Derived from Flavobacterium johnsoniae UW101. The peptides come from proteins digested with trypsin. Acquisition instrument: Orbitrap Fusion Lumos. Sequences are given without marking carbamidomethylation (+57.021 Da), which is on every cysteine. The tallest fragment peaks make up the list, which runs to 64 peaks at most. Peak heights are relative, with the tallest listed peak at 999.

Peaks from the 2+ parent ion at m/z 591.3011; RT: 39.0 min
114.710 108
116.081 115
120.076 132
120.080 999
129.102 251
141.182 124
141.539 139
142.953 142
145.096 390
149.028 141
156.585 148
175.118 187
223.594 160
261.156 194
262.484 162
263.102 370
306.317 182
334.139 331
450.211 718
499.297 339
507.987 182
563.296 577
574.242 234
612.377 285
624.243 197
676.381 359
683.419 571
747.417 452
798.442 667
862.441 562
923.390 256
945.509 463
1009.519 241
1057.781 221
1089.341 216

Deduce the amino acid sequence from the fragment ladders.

Precursor (2+) at m/z 591.3011: neutral mass 1180.588 Da.

Reading from the C-terminal end, the y series starts at water plus a proton (19.018):
y1 175.118: +156.100 = R
y3 450.211: +275.093 = a mass that would fit M(+15.99) + Q
y4 563.296: +113.085 = L/I
y5 676.381: +113.085 = L/I
y6 747.417: +71.036 = A
y7 862.441: +115.024 = D
y8 1009.519: +147.078 = F
Delta mass, final y ion to intact peptide (MH+): 172.08 = a mass that would fit A + T

Putting the steps together: <172.08>FDALL<275.093>R. This is not a full sequence. I and L are not distinguished.

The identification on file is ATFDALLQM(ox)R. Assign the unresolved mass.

172.08 Da is AT, whose residues add up to 172.085.
275.093 Da is QM(ox), whose residues add up to 275.094.
Whole peptide: calculated 1180.591 Da, measured 1180.588.

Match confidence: 99%
Interpreted peaks: y1 175.118 | y3 450.211 | y4 563.296 | y5 676.381 | y6 747.417 | y7 862.441 | y8 1009.519 | y4-CH4SO 499.297 | y5-CH4SO 612.377 | y6-CH4SO 683.419 | y7-CH4SO 798.442 | y8-CH4SO 945.509 | a2 145.096 | internal FD 263.102 | internal FDA 334.139 | imm F 120.080